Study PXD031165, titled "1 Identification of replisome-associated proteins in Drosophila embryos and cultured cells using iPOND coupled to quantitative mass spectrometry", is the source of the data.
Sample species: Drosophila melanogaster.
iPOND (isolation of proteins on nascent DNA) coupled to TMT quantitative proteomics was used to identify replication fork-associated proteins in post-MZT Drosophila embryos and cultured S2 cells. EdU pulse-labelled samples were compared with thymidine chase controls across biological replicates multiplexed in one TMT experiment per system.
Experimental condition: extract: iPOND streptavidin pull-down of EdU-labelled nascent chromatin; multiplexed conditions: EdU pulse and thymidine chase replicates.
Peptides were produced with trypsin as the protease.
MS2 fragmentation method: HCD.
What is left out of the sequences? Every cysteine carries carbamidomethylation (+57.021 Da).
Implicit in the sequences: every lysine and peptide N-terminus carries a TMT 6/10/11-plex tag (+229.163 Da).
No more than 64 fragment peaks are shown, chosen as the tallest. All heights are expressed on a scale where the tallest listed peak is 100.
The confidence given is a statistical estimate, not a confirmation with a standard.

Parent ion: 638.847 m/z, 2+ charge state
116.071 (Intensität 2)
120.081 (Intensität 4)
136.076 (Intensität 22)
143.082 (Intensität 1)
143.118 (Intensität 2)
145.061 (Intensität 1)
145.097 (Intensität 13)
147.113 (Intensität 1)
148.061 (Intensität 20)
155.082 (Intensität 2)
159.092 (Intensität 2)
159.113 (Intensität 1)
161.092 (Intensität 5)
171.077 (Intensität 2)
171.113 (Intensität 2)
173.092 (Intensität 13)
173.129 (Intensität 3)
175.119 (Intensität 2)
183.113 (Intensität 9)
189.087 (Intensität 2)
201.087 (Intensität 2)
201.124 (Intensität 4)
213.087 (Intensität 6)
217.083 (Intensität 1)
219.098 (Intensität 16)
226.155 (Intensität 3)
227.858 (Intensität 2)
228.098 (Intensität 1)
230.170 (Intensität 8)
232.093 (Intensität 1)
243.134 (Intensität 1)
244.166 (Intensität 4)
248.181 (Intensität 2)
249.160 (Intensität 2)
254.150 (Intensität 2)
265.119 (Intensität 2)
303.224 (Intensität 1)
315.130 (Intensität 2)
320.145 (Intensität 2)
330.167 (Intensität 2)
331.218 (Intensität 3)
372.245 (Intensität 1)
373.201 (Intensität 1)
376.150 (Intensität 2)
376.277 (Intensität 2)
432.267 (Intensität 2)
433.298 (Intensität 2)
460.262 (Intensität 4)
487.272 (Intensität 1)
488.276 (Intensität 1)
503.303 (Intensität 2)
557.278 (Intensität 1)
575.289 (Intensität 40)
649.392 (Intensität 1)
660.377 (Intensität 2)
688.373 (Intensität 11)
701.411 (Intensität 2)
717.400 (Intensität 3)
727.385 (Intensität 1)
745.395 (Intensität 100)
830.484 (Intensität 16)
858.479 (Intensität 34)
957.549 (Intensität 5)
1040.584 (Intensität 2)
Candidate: TEDIGIVTAE
Probability correct: 99%
Mods: only the fixed ones
Formula: C52[13C]4H94N11[15N]O21
Share of listed intensity explained: 78%
Cleavages seen: 9 of 9
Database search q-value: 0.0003
Protein match: Complex I-49kD (ND-49, Q9V4E0)
Organism: Drosophila melanogaster
Observed mass: 1275.679 Da
Termini: one end was not made by the enzyme
Assigned peaks: int. IG-CO (143.118), int. TA-CO (145.097), y1 (148.061), int. TA-H2O (155.082), int. IG (171.113), int. TA (173.092), int. VT-CO (173.129), int. VT-H2O (183.113), y2-H2O (201.087), int. VT (201.124), y2 (219.098), whole tag (230.170), a1 (303.224), y3 (320.145), b1 (331.218), a2 (432.267), b2 (460.262), b3-H2O (557.278), b3 (575.289), a4 (660.377), b4 (688.373), a5 (717.400), b5-H2O (727.385), b5 (745.395), a6 (830.484), b6 (858.479), b7 (957.549), b8-H2O (1040.584)